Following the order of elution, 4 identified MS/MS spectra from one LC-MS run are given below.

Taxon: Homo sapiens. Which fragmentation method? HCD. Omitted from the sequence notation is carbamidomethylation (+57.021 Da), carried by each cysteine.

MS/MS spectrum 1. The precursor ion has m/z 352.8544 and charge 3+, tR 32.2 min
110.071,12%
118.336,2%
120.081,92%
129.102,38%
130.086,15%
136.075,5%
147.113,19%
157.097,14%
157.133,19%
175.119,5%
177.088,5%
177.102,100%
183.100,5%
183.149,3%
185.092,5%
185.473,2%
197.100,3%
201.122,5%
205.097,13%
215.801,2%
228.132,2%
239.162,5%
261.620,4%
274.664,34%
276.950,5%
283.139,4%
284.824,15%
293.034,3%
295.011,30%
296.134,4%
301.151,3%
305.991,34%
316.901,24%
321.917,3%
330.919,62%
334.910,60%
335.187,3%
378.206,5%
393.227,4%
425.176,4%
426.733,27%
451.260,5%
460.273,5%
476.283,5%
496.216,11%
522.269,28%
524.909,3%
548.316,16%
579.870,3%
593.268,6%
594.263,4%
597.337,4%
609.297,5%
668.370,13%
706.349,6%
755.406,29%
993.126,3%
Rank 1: GFPSAHEALK
Match confidence: 0.99
Monoisotopic mass: 1055.5400 Da
Species: Homo sapiens
Marked peaks: 110.07 imm H, 120.08 imm F, 129.10 y1-H2O, 130.09 y1-NH3, 147.11 y1, 177.10 a2, 205.10 b2, 284.82 y8+++, 296.13 internal SAH, 378.21 y7++, 425.18 internal SAHE, 426.73 y8++, 460.27 y4, 593.27 internal PSAHEA, 597.34 y5, 668.37 y6, 755.41 y7

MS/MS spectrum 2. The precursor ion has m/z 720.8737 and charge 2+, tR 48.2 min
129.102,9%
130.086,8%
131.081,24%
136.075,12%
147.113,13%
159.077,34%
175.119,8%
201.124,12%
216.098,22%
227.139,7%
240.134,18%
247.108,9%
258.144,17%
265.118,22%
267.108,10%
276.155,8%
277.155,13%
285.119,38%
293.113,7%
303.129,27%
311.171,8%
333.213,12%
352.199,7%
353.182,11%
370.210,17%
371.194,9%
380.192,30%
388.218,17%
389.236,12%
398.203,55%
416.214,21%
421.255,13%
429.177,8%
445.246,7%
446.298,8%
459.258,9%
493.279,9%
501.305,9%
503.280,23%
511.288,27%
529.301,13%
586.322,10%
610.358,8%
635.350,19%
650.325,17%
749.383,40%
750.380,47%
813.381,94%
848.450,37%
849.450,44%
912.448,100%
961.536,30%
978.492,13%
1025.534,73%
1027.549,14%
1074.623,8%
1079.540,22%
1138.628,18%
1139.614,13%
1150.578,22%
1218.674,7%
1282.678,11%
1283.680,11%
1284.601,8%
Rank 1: SAGSLLVYM[Oxidation]NLEK
Match confidence: 0.99
Monoisotopic mass: 1439.7330 Da
Species: Homo sapiens
Marked peaks: 129.10 y1-H2O, 130.09 y1-NH3, 131.08 a2, 136.08 imm Y, 147.11 y1, 159.08 b2, 201.12 internal SL, 216.10 b3, 258.14 y2-H2O, 276.16 y2, 285.12 b4-H2O, 303.13 b4, 388.22 a5, 389.24 y3, 398.20 b5-H2O, 416.21 b5, 501.31 a6, 503.28 y4, 511.29 b6-H2O, 529.30 b6, 586.32 y5-CH4SO, 610.36 b7-H2O, 749.38 y6-CH4SO, 813.38 y6, 848.45 y7-CH4SO, 912.45 y7, 961.54 y8-CH4SO, 1025.53 y8, 1074.62 y9-CH4SO, 1138.63 y9, 1218.67 y11-CH4SO, 1282.68 y11, 1283.68 y11 13C

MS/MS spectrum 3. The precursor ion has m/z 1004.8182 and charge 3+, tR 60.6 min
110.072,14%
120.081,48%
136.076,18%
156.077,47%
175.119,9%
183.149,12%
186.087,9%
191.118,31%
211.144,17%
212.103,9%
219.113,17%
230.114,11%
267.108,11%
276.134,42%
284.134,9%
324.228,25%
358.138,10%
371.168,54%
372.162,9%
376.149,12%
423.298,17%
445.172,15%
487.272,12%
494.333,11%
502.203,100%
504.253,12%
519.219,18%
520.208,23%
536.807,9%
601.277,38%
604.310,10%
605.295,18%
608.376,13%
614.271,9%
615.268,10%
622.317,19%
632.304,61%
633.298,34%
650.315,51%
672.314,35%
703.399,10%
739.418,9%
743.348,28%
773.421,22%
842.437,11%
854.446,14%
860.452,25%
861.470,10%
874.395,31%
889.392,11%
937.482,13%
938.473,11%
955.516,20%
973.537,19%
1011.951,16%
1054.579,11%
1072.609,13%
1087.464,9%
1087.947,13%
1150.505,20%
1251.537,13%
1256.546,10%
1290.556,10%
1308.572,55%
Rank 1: QTYSGIPIIVANMDTVGTFEMAAVMSQH with an M+1 precursor
Match confidence: 0.90
Monoisotopic mass: 3010.4239 Da
Species: Homo sapiens
Marked peaks: 110.07 imm H, 120.08 imm F, 136.08 imm Y, 156.08 y1, 183.15 internal IP-CO, 186.09 y3++, 211.14 internal IP, 212.10 b2-H2O, 230.11 b2, 267.11 y2-NH3, 284.13 y2, 324.23 internal IPI, 371.17 y3, 376.15 b3-NH3, 423.30 internal PIIV, 494.33 internal PIIVA, 502.20 y4, 519.22 b5-H2O, 520.21 b5-NH3, 601.28 y5, 608.38 internal PIIVAN, 622.32 a6, 632.30 b6-H2O, 650.32 b6, 672.31 y6, 743.35 y7, 842.44 b8-H2O, 860.45 b8, 874.40 y8, 973.54 b9, 1072.61 b10, 1150.51 y10, 1290.56 y12-H2O, 1308.57 y12

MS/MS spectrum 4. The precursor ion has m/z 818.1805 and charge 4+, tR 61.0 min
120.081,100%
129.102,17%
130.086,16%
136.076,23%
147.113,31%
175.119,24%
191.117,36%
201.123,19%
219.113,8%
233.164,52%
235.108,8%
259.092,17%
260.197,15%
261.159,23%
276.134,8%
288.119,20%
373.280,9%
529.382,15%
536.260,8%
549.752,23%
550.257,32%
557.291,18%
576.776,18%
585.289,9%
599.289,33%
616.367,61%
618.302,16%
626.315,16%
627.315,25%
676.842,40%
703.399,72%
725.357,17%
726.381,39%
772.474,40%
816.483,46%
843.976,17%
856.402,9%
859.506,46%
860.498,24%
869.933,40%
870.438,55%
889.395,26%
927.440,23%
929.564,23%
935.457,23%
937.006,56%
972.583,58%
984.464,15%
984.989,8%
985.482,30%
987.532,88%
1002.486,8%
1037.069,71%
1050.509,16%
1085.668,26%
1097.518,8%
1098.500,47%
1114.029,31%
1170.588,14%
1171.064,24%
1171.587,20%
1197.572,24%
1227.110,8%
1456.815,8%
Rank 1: RFPQHTIMAGNVVTGEMVEELILSGADIIK with an M+1 precursor
Match confidence: 0.90
Monoisotopic mass: 3267.6996 Da
Marked peaks: 120.08 imm F, 129.10 y1-H2O, 130.09 y1-NH3, 147.11 y1, 260.20 y2, 288.12 internal TGE, 373.28 y3, 616.37 y6, 618.30 b11-H2O++, 627.32 b11++, 676.84 b12++, 703.40 y7, 726.38 b13++, 816.48 y8, 869.93 b16++, 870.44 b16++ 13C, 929.56 y9, 935.46 b17++, 984.99 b18++, 985.48 b18++ 13C, 1114.03 b20++, 1170.59 b21++, 1227.11 b22++